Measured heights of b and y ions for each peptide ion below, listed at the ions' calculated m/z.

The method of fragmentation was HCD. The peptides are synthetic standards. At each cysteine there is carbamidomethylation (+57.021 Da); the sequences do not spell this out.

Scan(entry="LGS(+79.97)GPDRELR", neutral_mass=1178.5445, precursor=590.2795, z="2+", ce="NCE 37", peaks={171.113: (5, "b2"), 175.119: (45, "y1"), 288.203: (100, "y2"), 393.217: (4, "y6(2+)"), 417.246: (12, "y3"), 421.728: (42, "y7(2+)"), 573.347: (9, "y4")})

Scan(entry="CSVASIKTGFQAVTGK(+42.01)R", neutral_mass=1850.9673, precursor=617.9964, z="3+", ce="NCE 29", peaks={175.119: (7, "y1"), 248.070: (62, "b2"), 347.138: (37, "b3"), 402.246: (24, "y3"), 418.175: (6, "b4"), 503.294: (81, "y4"), 602.362: (49, "y5"), 617.849: (83, "y11(2+)"), 625.814: (6, "b12(2+)"), 673.399: (58, "y6"), 674.391: (28, "y12(2+)"), 717.907: (54, "y13(2+)"), 753.425: (100, "y14(2+)"), 801.458: (17, "y7"), 802.960: (49, "y15(2+)"), 846.476: (21, "y16(2+)"), 1005.548: (30, "y9"), 1106.595: (43, "y10"), 1234.690: (6, "y11")})

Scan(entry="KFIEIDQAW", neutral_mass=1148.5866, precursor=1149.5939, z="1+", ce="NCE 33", peaks={205.097: (14, "y1"), 276.134: (13, "y2"), 276.171: (32, "b2"), 389.255: (74, "b3"), 404.193: (3, "y3"), 518.297: (95, "b4"), 631.381: (100, "b5"), 746.408: (97, "b6"), 874.467: (38, "b7"), 945.504: (57, "b8")})

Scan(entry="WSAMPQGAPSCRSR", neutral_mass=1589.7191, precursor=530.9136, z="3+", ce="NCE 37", peaks={175.119: (14, "y1"), 274.119: (6, "b2"), 345.156: (3, "b3"), 381.687: (7, "y6(2+)"), 445.717: (14, "y8(2+)"), 509.746: (15, "y9(2+)"), 558.272: (100, "y10(2+)"), 623.793: (22, "y11(2+)"), 659.311: (32, "y12(2+)"), 702.827: (47, "y13(2+)"), 762.368: (7, "y6"), 833.405: (3, "y7"), 890.426: (3, "y8"), 1115.537: (2, "y10")})

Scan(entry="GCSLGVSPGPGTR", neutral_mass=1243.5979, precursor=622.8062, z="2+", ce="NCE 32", peaks={175.119: (5, "y1"), 218.059: (20, "b2"), 276.167: (1, "y2"), 292.661: (3, "y6(2+)"), 305.091: (23, "b3"), 333.188: (1, "y3"), 336.177: (2, "y7(2+)"), 418.175: (3, "b4"), 430.241: (6, "y4"), 470.764: (1, "y10(2+)"), 475.197: (3, "b5"), 487.262: (10, "y5"), 574.265: (3, "b6"), 584.315: (81, "y6"), 661.297: (2, "b7"), 671.347: (98, "y7"), 770.416: (25, "y8"), 827.437: (100, "y9"), 940.521: (18, "y10"), 1027.553: (27, "y11")})

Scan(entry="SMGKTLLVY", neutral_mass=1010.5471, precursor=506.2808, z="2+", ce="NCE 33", peaks={182.081: (100, "y1"), 219.080: (11, "b2"), 276.101: (1, "b3"), 281.150: (32, "y2"), 366.210: (3, "b7(2+)"), 397.245: (1, "y7(2+)"), 404.196: (6, "b4"), 505.244: (6, "b5"), 618.328: (32, "b6"), 731.412: (84, "b7"), 793.482: (20, "y7"), 830.480: (20, "b8")})

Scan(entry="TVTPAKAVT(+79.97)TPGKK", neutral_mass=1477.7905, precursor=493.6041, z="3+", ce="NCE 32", peaks={147.113: (21, "y1"), 201.123: (100, "b2"), 275.208: (6, "y2"), 302.171: (17, "b3"), 332.229: (3, "y3"), 429.282: (44, "y4"), 505.276: (7, "y9(2+)"), 530.330: (18, "y5"), 589.321: (48, "y11(2+)"), 639.844: (62, "y12(2+)"), 669.393: (5, "b7"), 711.344: (4, "y6"), 881.449: (11, "y8"), 1009.544: (5, "y9"), 1080.581: (4, "y10")})

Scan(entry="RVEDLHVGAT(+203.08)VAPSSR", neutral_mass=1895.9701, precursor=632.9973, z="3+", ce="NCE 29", peaks={175.119: (2, "y1"), 375.698: (100, "b6(2+)"), 425.233: (38, "b7(2+)"), 446.236: (23, "y4"), 453.743: (30, "b8(2+)"), 489.262: (29, "b9(2+)"), 500.246: (52, "b4"), 517.273: (34, "y5"), 613.330: (28, "b5"), 616.341: (19, "y6"), 750.389: (27, "b6"), 818.420: (2, "b14(2+)"), 849.458: (2, "b7"), 920.468: (2, "y7"), 977.516: (2, "b9"), 1048.527: (6, "y9")})